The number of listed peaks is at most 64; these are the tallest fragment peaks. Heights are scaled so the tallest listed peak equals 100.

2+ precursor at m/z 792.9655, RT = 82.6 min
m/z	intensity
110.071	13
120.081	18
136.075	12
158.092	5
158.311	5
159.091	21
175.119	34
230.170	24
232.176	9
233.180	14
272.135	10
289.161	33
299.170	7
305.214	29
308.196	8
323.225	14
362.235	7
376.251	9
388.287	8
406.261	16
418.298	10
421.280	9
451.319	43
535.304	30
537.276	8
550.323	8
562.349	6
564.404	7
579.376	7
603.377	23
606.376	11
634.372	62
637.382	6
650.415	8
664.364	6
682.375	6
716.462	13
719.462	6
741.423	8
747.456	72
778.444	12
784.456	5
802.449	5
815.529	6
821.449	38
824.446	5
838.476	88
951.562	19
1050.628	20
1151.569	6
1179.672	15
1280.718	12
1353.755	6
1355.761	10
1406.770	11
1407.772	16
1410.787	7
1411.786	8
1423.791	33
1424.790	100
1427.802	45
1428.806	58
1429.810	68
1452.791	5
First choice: [TMTpro]-TEVIPPLIENR 99%
Mods: a TMTpro tag on the N-terminus | Formula: C65[13C]7H122N16[15N]2O21 | Precursor error: -2.7 ppm | Matched intensity: 43% | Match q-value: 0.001 | Protein match: Apolipoprotein B-100 (APOB, P04114) | Residues: 950-960 | Species: Homo sapiens | Residues the ladder does not order: P6-E9
Fragment annotation: 158.092 [y1-17] | 175.119 [y1] | 272.135 [y2-17] | 289.161 [y2] | 305.214 [intact tag] | 308.196 [IPP internal] | 406.261 [b1] | 421.280 [IPPL internal] | 535.304 [b2] | 550.323 [PPLIE internal] | 606.376 [a3] | 634.372 [b3] | 664.364 [PPLIEN internal] | 719.462 [a4] | 741.423 [y6] | 747.456 [b4] | 784.456 [precursor-17(2+)] | 821.449 [y7-17] | 838.476 [y7] | 951.562 [y8] | 1050.628 [y9] | 1179.672 [y10]

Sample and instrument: Organism: Homo sapiens. Proteolytic enzyme: trypsin. Instrument = Orbitrap Exploris 480; fragmentation = HCD.